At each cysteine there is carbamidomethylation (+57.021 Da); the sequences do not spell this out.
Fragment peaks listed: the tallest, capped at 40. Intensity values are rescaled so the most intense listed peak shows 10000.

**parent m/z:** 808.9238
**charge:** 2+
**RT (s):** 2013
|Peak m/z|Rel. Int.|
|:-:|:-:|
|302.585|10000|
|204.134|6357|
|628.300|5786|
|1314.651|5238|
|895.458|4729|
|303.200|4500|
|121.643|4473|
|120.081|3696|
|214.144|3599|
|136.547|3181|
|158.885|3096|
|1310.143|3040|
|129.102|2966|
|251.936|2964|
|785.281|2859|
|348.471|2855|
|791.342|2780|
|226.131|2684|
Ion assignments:
mz,ion
120.081,F immonium
129.102,y1-H2O
204.134,y2
303.200,y3
628.300,b5
895.458,b8
1314.651,b12
Call: VREENPGISFGQVGK - 0.90
Modifications: none
Formula: C70H113N21O23
Monoisotopic mass: 1615.8318 Da
Mass error: +0.8 ppm
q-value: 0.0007
Source protein: Non-histone chromosomal protein 6 (ASPBRDRAFT_38469, A0A1L9UWR8)
Precursor neutral mass: 1615.833 Da

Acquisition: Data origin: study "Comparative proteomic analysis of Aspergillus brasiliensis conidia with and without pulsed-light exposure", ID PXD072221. Sample origin: Aspergillus brasiliensis CBS 101740. Sample conditions: strain: CBS 101740; material: conidia; treatment: untreated control; dose: 0 J/cm2. Peptides were generated by digestion with trypsin. The measurements were made on Q Exactive HF.